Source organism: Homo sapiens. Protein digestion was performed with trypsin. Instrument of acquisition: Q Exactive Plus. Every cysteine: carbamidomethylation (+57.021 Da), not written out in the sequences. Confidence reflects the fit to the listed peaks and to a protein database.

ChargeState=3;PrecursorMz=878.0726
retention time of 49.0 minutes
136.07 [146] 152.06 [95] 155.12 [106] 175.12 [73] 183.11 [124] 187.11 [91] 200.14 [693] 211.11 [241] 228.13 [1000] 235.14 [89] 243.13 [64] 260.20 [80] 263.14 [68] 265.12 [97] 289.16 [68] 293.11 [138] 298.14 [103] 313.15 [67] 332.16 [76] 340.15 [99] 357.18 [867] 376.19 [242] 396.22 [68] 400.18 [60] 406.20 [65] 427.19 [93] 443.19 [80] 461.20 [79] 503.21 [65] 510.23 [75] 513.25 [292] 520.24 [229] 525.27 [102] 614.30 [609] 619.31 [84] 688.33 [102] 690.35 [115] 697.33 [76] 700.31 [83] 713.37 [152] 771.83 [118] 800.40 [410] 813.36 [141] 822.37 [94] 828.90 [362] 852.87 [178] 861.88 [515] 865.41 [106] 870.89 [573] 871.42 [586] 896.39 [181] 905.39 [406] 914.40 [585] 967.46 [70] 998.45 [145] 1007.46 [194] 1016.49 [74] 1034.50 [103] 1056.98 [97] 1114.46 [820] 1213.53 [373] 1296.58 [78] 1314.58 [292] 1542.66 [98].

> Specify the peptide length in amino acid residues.
Peptide length = 23 residues.

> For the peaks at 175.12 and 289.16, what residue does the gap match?
Taking the difference yields 114.04, in agreement with asparagine (N), residue mass 114.04.

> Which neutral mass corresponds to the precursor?
2631.196 Da, calculated as (m/z − 1.00728) × 3.

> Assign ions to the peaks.
175.12 (y1+ +R), 289.16 (y2+ +N), 376.19 (y3+ +S), 513.25 (y4+ +H), 614.30 (y5+ +T), 713.37 (y6+ +V), 800.40 (y7+ +S), 1114.46 (y9+ +Y(ph)A), 1213.53 (y10+ +V), 1314.58 (y11+ +T), 1542.66 (y13+ +NN), 771.83 (y13++), 870.89 (y15++ +PT), 914.40 (y16++ +S), 1007.46 (y18++ +SV), 1056.98 (y19++ +V), 228.13 (b2+ +NL), 357.18 (b3+ +E), 520.24 (b4+ +Y), 619.31 (b5+ +V), 1296.58 (y11-H2O+), 813.36 (y14-H2O++), 861.88 (y15-H2O++), 905.39 (y16-H2O++), 998.45 (y18-H2O++), 211.11 (b2-NH3+), 340.15 (b3-NH3+), 503.21 (b4-NH3+), 688.33 (b6-H2O+), 200.14 (a2+), 187.11 (VS internal), 235.14 (YV-CO internal), 243.13 (LE internal), 263.14 (YV internal), 265.12 (EY-CO internal), 293.11 (EY internal), 313.15 (PTN internal), 400.18 (SPTN internal), 406.20 (LEY internal), 427.19 (PTNN internal), 136.07 (imm(Y))

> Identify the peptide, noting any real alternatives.
NLEYVSVSPTNNTVY(ph)ASVTHSNR
Confidence in the match: 99%

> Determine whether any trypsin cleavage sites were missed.
No missed cleavages.